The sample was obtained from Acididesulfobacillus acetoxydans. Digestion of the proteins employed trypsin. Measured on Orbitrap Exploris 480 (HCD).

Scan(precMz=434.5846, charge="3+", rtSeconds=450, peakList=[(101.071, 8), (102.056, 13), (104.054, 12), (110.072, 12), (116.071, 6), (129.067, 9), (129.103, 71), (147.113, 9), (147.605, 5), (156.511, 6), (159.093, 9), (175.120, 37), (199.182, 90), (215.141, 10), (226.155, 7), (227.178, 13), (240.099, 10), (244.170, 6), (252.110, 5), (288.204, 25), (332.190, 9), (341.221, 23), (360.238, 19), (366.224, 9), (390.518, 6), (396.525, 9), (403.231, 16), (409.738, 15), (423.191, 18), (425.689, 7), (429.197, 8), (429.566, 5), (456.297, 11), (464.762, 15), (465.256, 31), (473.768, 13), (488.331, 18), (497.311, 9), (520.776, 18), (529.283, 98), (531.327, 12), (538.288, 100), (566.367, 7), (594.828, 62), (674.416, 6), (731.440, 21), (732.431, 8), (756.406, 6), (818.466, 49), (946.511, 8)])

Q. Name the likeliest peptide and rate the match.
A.
- LIEQSGWKGKR | near certain

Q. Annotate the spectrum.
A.
* 538.288 = y9^2
* 529.283 = y9-H2O^2
* 199.182 = a2
* 594.828 = y10^2
* 818.466 = y7
* 175.120 = y1
* 465.256 = y8-NH3^2
* 731.440 = y6
* 360.238 = y3
* 488.331 = y4
* 464.762 = y8-H2O^2
* 409.738 = y7^2
* 102.056 = imm. E
* 227.178 = b2
* 473.768 = y8^2
* 366.224 = y6^2
* 159.093 = imm. W
* 946.511 = y8
* 101.071 = imm. Q
* 674.416 = y5

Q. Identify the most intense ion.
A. At m/z 538.288 the ion is y9^2, which denotes the last 9 residues (EQSGWKGKR), charge 2+.

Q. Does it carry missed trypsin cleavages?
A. Uncut after K8 and K10; total 2.

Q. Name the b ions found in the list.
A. b2.

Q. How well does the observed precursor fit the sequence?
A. Theoretical m/z 434.5823; mass error +5.2 ppm.